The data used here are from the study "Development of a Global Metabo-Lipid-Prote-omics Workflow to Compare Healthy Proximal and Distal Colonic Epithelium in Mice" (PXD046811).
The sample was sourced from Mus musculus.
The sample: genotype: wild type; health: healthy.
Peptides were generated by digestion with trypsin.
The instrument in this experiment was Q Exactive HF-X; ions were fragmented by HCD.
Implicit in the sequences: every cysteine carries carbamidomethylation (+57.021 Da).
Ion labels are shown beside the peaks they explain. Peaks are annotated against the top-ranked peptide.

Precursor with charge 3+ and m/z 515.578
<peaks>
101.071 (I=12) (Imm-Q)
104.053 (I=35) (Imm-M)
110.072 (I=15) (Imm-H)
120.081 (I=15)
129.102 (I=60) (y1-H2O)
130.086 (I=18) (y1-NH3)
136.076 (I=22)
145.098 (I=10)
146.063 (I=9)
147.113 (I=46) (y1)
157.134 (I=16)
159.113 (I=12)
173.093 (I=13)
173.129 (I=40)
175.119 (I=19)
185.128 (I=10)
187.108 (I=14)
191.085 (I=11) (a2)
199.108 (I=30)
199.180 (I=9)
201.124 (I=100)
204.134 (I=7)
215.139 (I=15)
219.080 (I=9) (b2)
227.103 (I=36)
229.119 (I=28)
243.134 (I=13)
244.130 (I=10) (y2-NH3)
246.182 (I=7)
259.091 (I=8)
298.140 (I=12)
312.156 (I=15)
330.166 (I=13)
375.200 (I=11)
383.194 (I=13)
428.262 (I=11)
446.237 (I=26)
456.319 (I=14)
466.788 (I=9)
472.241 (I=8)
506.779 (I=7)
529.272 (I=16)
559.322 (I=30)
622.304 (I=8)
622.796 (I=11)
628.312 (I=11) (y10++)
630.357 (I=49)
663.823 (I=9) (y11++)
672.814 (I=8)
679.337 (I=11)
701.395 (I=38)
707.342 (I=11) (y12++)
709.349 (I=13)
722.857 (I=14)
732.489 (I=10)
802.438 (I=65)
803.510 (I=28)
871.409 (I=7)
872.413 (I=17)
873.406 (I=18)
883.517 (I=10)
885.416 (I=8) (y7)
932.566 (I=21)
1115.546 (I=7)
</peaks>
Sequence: MSALEQVDHWSNK, probability 0.90
PTMs: none
Monoisotopic mass: 1543.7089 Da
Explained intensity: 21%
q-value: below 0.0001
Species: Mus musculus
Observed mass: 1543.712 Da
Residues whose order the peaks leave open: L4-Q6, V7-N12
Probable co-eluting peptide: DITAALAAER, 2+, precursor 515.78. Ions: y1 175.12, b2 229.12, b3 330.17, y3 375.20, y4 446.24, b5 472.24, y5 559.32, y6 630.36, y7 701.40, y8 802.44